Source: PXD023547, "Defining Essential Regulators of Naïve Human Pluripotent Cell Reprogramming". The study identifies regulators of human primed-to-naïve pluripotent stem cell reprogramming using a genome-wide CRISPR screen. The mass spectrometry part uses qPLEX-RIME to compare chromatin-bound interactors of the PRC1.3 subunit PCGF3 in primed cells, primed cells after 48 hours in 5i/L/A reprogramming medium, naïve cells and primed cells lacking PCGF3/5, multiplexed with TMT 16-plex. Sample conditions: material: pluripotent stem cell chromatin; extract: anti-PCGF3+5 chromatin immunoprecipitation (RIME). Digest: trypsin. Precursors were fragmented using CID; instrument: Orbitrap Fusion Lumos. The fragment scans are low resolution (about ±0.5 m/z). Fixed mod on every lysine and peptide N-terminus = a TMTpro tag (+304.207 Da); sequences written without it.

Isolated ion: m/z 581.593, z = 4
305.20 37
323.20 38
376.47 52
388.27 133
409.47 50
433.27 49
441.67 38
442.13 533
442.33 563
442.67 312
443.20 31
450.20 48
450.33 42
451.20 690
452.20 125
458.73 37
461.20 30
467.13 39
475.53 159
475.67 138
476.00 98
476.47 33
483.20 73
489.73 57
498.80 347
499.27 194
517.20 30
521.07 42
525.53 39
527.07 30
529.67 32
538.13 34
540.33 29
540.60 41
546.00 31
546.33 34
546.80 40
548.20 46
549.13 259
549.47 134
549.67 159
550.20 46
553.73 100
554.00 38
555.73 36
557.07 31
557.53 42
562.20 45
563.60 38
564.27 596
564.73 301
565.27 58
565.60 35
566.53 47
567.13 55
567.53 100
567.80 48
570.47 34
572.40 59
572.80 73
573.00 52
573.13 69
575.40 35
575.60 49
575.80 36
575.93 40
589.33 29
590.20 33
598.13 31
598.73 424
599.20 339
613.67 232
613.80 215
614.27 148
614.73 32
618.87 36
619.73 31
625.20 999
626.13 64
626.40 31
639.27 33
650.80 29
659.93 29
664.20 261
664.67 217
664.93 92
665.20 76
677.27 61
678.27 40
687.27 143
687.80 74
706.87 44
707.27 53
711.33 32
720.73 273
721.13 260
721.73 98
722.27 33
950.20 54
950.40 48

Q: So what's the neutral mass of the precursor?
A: It is 2322.343 Da, since (m/z − 1.00728) × 4 gives that value.

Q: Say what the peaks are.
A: 451.20 y1, 442.33 y2++, 598.73 b8++, 498.80 y3++, 720.73 b10++, 664.20 b9++, 549.13 b7++, 687.27 y6++, 475.67 b6++, 452.20 y1 isotope

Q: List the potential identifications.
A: {"TTAENEFVMLKK": "very strong"}

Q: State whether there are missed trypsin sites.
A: Missed cleavage count: 1; located after K11.